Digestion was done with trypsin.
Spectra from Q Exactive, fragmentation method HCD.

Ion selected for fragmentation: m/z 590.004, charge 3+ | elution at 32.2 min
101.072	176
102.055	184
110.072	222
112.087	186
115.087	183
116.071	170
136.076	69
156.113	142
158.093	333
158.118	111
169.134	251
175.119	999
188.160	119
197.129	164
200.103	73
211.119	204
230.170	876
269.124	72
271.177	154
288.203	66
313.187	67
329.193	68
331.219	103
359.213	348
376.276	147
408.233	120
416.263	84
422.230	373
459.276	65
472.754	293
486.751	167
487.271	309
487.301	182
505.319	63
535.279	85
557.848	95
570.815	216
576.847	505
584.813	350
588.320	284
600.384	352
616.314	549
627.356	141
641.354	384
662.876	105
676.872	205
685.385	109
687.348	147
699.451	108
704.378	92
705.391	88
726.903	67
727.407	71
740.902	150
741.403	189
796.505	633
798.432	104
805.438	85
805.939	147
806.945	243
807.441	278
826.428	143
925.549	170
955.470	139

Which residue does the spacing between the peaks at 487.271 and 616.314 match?
Spacing 129.043 -> glutamate (E), residue mass 129.043.

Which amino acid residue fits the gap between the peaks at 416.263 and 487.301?
For a gap of 71.038, the match is alanine (A), with residue mass 71.037.

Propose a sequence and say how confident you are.
(tmt)-EQEAREPVLAQLR [near certain]

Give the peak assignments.
175.119 y1 +R | 288.203 y2 +L | 416.263 y3 +Q | 487.301 y4 +A | 600.384 y5 +L | 699.451 y6 +V | 796.505 y7 +P | 925.549 y8 +E | 576.847 y10^2 +AR | 705.391 y12^2 +QE | 359.213 b1 +(tmt)-E | 487.271 b2 +Q | 616.314 b3 +E | 687.348 b4 +A | 422.230 b5^2 +R | 486.751 b6^2 +E | 535.279 b7^2 +P | 584.813 b8^2 +V | 641.354 b9^2 +L | 676.872 b10^2 +A | 740.902 b11^2 +Q | 158.093 y1-NH3 | 271.177 y2-NH3 | 826.428 b5-NH3 | 955.470 b6-NH3 | 331.219 a1 | 459.276 a2 | 588.320 a3 | 169.134 internal PV-CO | 197.129 internal PV | 200.103 internal AQ | 313.187 internal LAQ | 101.072 immonium Q | 102.055 immonium E | 112.087 immonium R-NH3 | 230.170 intact tag | 741.403 b11^2 iso1

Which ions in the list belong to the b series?
b1, b2, b3, b4, b5, b6, b7, b8, b9, b10 and b11.